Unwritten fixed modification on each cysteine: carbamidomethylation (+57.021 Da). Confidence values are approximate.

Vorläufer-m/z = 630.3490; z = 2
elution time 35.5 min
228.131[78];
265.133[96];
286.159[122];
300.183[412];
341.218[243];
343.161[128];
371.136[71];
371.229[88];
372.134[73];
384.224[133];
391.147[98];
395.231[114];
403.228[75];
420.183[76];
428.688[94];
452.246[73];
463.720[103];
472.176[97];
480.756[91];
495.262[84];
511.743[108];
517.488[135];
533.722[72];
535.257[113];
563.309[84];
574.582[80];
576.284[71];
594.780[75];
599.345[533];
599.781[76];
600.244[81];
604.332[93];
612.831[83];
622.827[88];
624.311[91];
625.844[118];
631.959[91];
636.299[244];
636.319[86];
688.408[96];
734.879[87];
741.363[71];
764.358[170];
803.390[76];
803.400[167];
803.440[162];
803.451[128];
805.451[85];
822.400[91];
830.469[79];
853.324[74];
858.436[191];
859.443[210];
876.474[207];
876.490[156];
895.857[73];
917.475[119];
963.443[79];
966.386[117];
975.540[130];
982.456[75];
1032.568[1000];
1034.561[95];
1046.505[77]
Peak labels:
- 688.41: y7
- 395.23: y8^2
- 876.47: y9
- 975.54: y10
- 1032.57: y11
- 228.13: b2
- 384.22: b4
- 599.35: y6-18
- 300.18: y6-18^2
- 859.44: y9-17
- 371.23: int. AVSI
Candidate sequences:
  NIGVSTAVSIGNK: 90%
Molecular formula: C53H94N16O19
Calculated mass: 1258.6881 Da
Bonds covered: 5 of 12
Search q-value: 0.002
Measured neutral mass: 1258.683 Da

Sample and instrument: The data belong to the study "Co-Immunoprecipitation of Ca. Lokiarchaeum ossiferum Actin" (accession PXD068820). Organism of origin: Candidatus Lokiarchaeum ossiferum. Recorded for this sample: material: formaldehyde-crosslinked cell lysate; treatment: IgG beads (control); extract: immunoprecipitation, on-bead digest. The peptides come from proteins digested with trypsin. These spectra were measured on timsTOF HT.